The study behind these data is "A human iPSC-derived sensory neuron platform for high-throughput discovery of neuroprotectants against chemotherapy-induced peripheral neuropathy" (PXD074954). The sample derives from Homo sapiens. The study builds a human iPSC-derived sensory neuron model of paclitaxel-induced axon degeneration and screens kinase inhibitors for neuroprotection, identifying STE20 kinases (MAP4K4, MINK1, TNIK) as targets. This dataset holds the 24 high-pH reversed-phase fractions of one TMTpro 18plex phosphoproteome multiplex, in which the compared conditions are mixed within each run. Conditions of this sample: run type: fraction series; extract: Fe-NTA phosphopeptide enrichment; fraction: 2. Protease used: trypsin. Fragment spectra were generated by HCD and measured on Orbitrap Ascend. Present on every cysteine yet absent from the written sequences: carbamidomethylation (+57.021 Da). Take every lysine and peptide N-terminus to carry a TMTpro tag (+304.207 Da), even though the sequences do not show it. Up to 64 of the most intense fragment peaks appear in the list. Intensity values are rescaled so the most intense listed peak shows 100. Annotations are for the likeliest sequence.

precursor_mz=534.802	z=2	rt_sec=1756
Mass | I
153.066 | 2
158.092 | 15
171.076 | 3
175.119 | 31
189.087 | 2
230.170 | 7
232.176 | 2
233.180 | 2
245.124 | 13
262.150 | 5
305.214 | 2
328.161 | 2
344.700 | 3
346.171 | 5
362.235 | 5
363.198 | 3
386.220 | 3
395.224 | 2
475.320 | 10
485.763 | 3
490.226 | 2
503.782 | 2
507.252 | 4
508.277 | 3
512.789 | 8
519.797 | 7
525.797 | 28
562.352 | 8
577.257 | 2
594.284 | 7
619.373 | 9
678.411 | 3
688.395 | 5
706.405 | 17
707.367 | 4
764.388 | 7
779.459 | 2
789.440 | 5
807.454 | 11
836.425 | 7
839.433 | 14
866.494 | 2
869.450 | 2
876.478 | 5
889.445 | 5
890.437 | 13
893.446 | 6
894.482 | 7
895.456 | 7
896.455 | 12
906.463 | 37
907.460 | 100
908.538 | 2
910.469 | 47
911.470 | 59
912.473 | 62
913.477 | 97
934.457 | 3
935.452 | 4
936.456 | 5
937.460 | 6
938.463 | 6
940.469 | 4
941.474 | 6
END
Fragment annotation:
y1-NH3: 158.092
y1: 175.119
y2-NH3: 245.124
y2: 262.150
cleaved tag: 305.214
y3-NH3: 346.171
b1: 362.235
y3: 363.198
b2: 475.320
y5-NH3: 490.226
y5: 507.252
precursor-H2O++: 525.797
b3: 562.352
y6-NH3: 577.257
y6: 594.284
b4: 619.373
a5: 678.411
b5-H2O: 688.395
b5: 706.405
y7: 707.367
a6: 779.459
b6-H2O: 789.440
b6: 807.454
a7: 866.494
b7-H2O: 876.478
b7: 894.482
Possible peptides:
  GLSGSTSR	0.99
PTMs: only the fixed ones
Formula: C37[13C]7H78N12[15N]2O16
Share of listed intensity explained: 27%
Bonds covered: 7 of 7
Protein match: Pleckstrin homology domain-containing family A member 7 (PLEKHA7, Q6IQ23)
Protein positions: 1018-1025
Species: Homo sapiens
Order not shown by the fragments: none